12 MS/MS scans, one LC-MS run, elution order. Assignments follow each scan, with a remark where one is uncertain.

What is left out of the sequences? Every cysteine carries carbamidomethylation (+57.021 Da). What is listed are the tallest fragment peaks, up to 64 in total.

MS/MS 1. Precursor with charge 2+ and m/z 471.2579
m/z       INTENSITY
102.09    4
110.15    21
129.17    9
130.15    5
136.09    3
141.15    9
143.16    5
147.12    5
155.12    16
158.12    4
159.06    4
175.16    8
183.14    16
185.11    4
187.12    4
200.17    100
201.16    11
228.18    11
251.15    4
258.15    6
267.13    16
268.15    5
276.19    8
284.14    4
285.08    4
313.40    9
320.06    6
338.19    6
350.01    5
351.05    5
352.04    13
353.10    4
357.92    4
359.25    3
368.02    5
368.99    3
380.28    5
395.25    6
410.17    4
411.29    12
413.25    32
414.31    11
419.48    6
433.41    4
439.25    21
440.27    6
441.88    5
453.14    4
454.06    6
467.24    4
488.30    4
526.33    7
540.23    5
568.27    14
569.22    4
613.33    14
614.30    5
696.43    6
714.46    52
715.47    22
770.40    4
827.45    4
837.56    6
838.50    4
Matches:
1. NITSIHEK 0.99
Error: +3.7 ppm
Ion assignments: a2 = 200.17, y6 = 714.46, y3 = 413.25, y6 isotope = 715.47, Imm-H = 110.15, y5 = 613.33, y3 isotope = 414.31, b2 = 228.18, y1-H2O = 129.17, y2 = 276.19, y4 = 526.33, y3-H2O = 395.25, y6-H2O = 696.43, y2-H2O = 258.15, y5 isotope = 614.30, y1 = 147.12, y7 = 827.45

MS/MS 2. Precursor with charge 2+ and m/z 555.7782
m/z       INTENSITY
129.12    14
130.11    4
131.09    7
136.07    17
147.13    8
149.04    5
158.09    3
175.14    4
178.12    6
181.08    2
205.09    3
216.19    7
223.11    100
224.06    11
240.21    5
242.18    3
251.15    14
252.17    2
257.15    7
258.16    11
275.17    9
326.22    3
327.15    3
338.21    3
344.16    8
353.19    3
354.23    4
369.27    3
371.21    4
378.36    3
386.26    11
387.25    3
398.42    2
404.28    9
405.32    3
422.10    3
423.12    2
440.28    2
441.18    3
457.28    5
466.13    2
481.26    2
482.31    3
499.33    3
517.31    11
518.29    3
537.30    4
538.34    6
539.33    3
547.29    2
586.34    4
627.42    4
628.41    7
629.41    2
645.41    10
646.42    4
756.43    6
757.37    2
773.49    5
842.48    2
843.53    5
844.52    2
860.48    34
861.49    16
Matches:
1. SYSQQLEQK 0.99
Error: +5.9 ppm
Ion assignments: a2 = 223.11, y7 = 860.48, Imm-Y = 136.07, y7 isotope = 861.49, y1-H2O = 129.12, b2 = 251.15, y2-NH3 = 258.16, y4 = 517.31, y3-H2O = 386.26, y5 = 645.41, y2 = 275.17, y3 = 404.28, y1 = 147.13, y5-NH3 = 628.41, y2-H2O = 257.15, y6-NH3 = 756.43, y6 = 773.49, y7-NH3 = 843.53, y5-H2O = 627.42, y5 isotope = 646.42, y4 isotope = 518.29, y4-H2O = 499.33, b3 = 338.21, y3 isotope = 405.32, y5-NH3 isotope = 629.41, y7-H2O = 842.48, y6-NH3 isotope = 757.37, y7-NH3 isotope = 844.52, b4 = 466.13

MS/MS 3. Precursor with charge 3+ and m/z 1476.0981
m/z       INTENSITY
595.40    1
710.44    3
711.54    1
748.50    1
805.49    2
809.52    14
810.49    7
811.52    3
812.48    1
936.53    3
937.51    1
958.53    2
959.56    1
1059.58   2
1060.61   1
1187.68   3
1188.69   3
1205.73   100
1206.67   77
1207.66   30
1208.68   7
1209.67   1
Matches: no peptide assigned

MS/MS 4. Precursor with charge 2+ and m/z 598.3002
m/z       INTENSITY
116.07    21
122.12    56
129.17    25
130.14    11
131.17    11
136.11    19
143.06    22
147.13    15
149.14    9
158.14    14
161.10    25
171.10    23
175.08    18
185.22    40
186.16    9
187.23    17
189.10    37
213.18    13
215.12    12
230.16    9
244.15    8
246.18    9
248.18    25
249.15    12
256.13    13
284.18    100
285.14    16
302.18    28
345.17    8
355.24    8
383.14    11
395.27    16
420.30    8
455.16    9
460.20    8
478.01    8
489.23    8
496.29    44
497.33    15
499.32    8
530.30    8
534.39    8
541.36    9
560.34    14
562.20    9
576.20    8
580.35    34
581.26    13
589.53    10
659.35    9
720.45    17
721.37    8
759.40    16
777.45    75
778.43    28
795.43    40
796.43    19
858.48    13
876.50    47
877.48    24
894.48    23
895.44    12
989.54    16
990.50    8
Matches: unassigned

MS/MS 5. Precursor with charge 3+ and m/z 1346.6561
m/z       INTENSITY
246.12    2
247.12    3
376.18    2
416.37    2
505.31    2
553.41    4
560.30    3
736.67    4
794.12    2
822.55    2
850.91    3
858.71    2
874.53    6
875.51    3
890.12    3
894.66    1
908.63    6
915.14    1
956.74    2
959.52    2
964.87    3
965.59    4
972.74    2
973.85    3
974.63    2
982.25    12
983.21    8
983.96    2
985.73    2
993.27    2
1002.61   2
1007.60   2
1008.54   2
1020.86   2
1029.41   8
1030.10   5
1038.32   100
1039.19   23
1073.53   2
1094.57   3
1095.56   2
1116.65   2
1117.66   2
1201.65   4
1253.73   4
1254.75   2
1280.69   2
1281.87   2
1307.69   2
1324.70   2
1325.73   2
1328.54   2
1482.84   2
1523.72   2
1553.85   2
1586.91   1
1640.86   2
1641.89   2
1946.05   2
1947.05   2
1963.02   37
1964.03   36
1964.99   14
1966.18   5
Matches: no confident match

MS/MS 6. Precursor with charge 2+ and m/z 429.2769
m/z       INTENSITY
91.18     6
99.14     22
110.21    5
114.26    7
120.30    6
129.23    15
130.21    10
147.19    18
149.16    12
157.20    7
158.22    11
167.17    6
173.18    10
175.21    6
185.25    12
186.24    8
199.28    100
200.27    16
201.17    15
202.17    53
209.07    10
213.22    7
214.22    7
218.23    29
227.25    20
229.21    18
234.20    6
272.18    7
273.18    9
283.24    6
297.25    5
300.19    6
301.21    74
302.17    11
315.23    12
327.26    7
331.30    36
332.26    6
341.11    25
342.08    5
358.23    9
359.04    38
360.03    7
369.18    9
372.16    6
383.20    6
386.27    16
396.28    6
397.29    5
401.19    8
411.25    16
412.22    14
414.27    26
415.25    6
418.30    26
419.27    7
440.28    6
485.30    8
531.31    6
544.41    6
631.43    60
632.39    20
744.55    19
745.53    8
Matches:
1. LLSNVLAK 0.95
Error: +1.2 ppm
Ion assignments: a2 = 199.28, y6 = 631.43, y3 = 331.30, y2 = 218.23, b2 = 227.25, y6 isotope = 632.39, y7 = 744.55, y1 = 147.19, b4-NH3 = 411.25, y1-H2O = 129.23, y7 isotope = 745.53, y5 = 544.41

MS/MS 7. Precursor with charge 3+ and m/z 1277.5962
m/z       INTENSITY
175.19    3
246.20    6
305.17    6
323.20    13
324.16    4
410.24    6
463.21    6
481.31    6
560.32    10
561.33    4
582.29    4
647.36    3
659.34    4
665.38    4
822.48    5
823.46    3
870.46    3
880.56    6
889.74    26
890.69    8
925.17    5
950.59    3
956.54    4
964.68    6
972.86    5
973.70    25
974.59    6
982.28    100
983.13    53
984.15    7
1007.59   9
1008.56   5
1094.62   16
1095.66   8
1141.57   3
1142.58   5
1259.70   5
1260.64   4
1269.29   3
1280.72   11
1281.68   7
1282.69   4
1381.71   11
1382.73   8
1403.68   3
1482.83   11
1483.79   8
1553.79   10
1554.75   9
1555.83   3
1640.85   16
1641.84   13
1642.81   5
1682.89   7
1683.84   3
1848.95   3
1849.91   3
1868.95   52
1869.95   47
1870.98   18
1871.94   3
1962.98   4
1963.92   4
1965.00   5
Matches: no peptide assigned

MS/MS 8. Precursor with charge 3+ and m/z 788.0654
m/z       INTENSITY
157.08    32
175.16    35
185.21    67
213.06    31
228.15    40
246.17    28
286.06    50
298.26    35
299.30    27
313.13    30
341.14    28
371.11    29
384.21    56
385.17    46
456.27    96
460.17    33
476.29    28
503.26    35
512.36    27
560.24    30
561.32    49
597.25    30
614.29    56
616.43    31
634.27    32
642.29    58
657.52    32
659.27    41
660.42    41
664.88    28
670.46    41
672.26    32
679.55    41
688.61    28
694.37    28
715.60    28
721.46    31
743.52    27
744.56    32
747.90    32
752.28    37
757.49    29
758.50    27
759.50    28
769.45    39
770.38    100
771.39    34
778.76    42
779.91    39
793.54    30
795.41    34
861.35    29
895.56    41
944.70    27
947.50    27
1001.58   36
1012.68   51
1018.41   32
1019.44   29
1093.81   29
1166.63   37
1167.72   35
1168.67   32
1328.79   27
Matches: no peptide assigned

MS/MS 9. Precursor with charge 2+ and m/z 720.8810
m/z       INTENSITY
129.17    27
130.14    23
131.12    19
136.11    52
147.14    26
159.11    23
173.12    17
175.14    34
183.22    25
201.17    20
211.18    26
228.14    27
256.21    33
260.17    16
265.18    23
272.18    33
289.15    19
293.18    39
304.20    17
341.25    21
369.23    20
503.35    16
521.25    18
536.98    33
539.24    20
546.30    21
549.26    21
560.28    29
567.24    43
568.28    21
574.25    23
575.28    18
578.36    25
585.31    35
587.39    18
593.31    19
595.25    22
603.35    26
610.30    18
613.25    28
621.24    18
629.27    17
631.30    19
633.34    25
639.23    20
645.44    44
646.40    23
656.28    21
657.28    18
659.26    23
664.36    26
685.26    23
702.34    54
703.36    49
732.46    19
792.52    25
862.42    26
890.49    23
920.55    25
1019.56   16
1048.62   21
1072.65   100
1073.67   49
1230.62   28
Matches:
1. LPGTPLMQAVEER 0.95
Error: +2.2 ppm
Ion assignments: y9 = 1072.65, y9 isotope = 1073.67, y5-H2O = 585.31, y1 = 175.14, y9++ = 536.98, y11 = 1230.62, y12++ = 664.36, b2 = 211.18, y5 = 603.35, y7 = 862.42, a2 = 183.22, a4 = 341.25, b4 = 369.23, y10++ = 587.39, y2 = 304.20

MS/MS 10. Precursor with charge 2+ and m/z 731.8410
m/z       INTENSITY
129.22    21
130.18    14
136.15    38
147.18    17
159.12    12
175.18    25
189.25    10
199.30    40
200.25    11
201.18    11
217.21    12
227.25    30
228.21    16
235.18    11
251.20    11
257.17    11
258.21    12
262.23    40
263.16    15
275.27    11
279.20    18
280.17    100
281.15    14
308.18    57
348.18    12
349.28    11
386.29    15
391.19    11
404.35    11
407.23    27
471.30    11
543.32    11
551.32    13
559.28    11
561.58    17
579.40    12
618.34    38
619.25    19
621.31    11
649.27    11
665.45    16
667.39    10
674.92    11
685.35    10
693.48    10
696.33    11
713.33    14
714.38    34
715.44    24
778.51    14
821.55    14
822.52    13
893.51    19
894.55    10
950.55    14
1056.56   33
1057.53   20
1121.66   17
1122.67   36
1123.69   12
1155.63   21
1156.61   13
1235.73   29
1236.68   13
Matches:
1. CFVYDINFEQK 0.99
Error: +5.2 ppm
Ion assignments: a2 = 280.17, b2 = 308.18, Imm-Y = 136.15, y8 = 1056.56, b3 = 407.23, y9 = 1155.63, y8 isotope = 1057.53, y7 = 893.51, y1 = 147.18, y5 = 665.45, y3-H2O = 386.29, y6 = 778.51, y4 = 551.32, y9 isotope = 1156.61, y2-NH3 = 258.21, y3 = 404.35, y2-H2O = 257.17, y2 = 275.27, b5-H2O = 667.39, y7 isotope = 894.55, b5 = 685.35

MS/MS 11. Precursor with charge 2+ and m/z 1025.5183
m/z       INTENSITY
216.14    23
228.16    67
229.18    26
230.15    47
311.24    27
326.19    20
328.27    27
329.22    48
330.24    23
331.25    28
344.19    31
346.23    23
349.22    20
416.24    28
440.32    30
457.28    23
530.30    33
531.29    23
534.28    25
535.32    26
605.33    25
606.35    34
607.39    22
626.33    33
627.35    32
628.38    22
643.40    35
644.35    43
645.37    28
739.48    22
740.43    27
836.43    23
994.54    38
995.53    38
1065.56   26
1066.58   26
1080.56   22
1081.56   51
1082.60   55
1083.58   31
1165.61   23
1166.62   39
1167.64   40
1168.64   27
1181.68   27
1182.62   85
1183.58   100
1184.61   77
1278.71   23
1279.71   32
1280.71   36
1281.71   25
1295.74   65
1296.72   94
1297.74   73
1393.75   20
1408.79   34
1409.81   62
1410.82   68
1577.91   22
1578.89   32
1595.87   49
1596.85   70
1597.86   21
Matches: no reliable match

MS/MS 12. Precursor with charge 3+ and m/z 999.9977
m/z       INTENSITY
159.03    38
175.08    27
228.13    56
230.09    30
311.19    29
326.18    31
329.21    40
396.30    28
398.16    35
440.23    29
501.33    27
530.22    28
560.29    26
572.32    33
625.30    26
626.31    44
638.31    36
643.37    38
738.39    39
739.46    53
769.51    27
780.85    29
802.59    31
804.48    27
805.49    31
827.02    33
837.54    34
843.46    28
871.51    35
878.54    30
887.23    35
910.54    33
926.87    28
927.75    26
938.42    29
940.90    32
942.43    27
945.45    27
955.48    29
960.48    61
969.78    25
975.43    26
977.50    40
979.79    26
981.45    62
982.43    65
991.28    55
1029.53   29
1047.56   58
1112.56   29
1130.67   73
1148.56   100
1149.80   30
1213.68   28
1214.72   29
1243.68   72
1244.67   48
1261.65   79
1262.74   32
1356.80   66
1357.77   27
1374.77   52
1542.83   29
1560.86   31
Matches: none found

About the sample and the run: This sample is of Trypanosoma brucei origin. Biotin labelling (100 µM, 20 min), mitochondrial isolation, streptavidin bead pulldown, SDS-aided on-bead precipitation and trypsin digestion; nano-LC on a 65 cm CSH C18 column, Orbitrap Fusion Lumos, DDA with HCD and ion trap MS2. Conditions of this sample: strain: procyclic form 29-13; material: mitochondrial extract; extract: streptavidin pulldown of biotinylated proteins; genotype: RESC6-TurboID, RESC14 RNAi. Digest: trypsin. Data were collected with HCD fragmentation on Orbitrap Fusion Lumos. Low-resolution MS/MS; allow 0.5 m/z on fragment masses.